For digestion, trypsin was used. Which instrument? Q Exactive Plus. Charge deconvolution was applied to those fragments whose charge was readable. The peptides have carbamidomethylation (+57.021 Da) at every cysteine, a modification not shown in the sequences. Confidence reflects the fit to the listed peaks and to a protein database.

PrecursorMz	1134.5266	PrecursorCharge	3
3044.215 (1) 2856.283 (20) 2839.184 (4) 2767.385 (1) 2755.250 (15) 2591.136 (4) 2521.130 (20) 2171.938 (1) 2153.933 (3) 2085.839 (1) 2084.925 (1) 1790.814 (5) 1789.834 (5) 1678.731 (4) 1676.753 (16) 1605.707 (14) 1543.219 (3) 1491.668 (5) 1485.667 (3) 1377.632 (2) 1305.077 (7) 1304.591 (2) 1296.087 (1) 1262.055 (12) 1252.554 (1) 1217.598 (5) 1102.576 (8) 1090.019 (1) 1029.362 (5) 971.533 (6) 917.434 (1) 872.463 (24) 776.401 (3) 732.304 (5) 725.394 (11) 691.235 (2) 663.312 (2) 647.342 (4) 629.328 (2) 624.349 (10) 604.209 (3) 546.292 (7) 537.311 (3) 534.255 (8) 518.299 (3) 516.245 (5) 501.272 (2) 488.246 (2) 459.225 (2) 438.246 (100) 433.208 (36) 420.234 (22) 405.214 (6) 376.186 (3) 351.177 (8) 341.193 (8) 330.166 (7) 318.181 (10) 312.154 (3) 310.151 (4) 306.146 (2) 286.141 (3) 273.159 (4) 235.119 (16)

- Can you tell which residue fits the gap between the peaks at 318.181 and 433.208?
  Observed difference: 115.027. Matching residue: aspartate (D). Residue mass: 115.027.

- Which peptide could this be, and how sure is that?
  GFIDLTFSPMDMEKLANNCDMVFTSVPHGK (confidence 99%)

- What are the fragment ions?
  y_3 = 341.193 | y_4 = 438.246 | y_5 = 537.311 | y_6 = 624.349 | y_7 = 725.394 | y_8 = 872.463 | y_9 = 971.533 | y_10 = 1102.576 | y_11 = 1217.598 | y_12 = 1377.632 | y_13 = 1491.668 | y_14 = 1605.707 | y_15 = 1676.753 | y_16 = 1789.834 | y_22 = 2521.130 | y_23++ = 1304.591 | y_24 = 2755.250 | y_25 = 2856.283 | b_3 = 318.181 | b_4 = 433.208 | b_5 = 546.292 | b_6 = 647.342 | y_4-H2O = 420.234 | y_22-NH3++ = 1252.554 | y_23-NH3 = 2591.136 | y_23-NH3++ = 1296.087 | b_6-H2O = 629.328 | b_7-H2O = 776.401 | a_4 = 405.214 | a_5 = 518.299 | int PH = 235.119 | int DLT-H2O = 312.154 | int DLT = 330.166 | int FID = 376.186 | int PMDME = 604.209 | int PMDMEK = 732.304

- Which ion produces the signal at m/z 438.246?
  m/z 438.246, ion y_4, the last 4 residues (PHGK), charge 1+.

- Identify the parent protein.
  Putative [LysW]-L-2-aminoadipate/[LysW]-L-glutamate phosphate reductase (argC, A0A060HRX8), residues 50 to 79.

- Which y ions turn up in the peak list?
  y3, y4, y5, y6, y7, y8, y9, y10, y11, y12, y13, y14, y15, y16, y22, y23, y24 and y25.

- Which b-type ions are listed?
  b3, b4, b5 and b6.